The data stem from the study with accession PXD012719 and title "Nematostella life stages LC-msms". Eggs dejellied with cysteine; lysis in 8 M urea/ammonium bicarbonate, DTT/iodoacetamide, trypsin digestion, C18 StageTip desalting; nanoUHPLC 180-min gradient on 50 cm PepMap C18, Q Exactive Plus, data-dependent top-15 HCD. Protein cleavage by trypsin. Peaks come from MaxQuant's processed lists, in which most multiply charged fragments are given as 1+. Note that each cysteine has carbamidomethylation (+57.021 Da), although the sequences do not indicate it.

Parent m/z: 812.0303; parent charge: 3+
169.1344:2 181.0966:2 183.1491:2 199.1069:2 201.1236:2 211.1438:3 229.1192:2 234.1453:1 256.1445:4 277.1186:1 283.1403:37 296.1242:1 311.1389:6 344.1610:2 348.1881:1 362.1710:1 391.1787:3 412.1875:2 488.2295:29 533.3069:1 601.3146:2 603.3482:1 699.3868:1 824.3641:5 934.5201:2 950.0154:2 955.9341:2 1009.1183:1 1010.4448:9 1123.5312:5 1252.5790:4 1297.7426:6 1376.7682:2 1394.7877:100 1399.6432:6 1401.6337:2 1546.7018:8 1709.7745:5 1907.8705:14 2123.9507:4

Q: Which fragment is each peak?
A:
824.3641: y6
1010.4448: y7
1123.5312: y8
1252.5790: y9
1399.6432: y10
1546.7018: y11
1709.7745: y12
1907.8705: y14
2123.9507: y16
311.1389: b2
412.1875: b3
344.1610: internal PTY-H2O
362.1710: internal PTY

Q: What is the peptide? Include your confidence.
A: FYTDPTYFFELWCEEMKK
Est. probability: 99%
Other contenders: n/a

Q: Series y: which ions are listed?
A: y6, y7, y8, y9, y10, y11, y12, y14 and y16.

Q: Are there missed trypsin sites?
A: No cut occurred after K17, so the count is 1.

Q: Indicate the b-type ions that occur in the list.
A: b2 and b3.

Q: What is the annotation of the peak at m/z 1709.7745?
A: m/z 1709.7745 = y12; the last 12 residues (YFFELWCEEMKK), charge 1+.